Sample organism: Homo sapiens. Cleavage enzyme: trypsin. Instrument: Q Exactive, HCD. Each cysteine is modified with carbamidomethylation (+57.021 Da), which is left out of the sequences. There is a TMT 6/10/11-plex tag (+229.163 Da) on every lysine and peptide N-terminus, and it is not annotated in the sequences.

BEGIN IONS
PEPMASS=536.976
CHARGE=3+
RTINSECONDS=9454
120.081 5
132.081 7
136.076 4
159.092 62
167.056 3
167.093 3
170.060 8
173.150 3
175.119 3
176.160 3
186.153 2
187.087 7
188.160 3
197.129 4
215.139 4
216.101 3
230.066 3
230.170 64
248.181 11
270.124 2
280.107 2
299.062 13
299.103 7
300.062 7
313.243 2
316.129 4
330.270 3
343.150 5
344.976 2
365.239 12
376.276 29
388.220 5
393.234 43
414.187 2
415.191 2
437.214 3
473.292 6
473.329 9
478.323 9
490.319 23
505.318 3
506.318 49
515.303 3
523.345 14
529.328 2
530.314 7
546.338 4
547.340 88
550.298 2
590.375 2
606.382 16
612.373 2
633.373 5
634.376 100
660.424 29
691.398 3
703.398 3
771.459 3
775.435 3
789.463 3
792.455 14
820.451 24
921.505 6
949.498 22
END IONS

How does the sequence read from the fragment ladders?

Given a precursor m/z of 536.976 and a charge of 3+, the neutral mass equals 1607.906 Da.

y series, C-terminal end first, starting from the mass of water plus a proton (19.018):
y1 376.276: +357.258 = K(+229.16)
y2 490.319: +114.043 = N
y3 547.340: +57.021 = G
y4 660.424: +113.084 = L/I
y5 789.463: +129.039 = E
End of the y ladder to MH+: 819.45 = a gap, not read here

b ladder as read from the N-terminus, with a proton (1.007) as the base:
b1 393.234: +392.227 = Y with the terminal +229.16
b2 506.318: +113.084 = L/I
b3 634.376: +128.058 = Q
b4 820.451: +186.075 = W
b5 949.498: +129.047 = E

Peptide matched to the spectrum: YLQWEIGNK, computed mass 1607.908 Da. Note that the steps do not separate L from I.

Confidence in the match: 99%
Matched peaks: 136.076: imm(Y), 159.092: imm(W), 230.170: whole tag, 316.129: int WE, 365.239: a1, 376.276: y1, 393.234: b1, 473.292: y2-NH3, 478.323: a2, 490.319: y2, 506.318: b2, 529.328: y3-H2O, 530.314: y3-NH3, 547.340: y3, 606.382: a3, 634.376: b3, 660.424: y4, 771.459: y5-H2O, 789.463: y5, 792.455: a4, 820.451: b4, 921.505: a5, 949.498: b5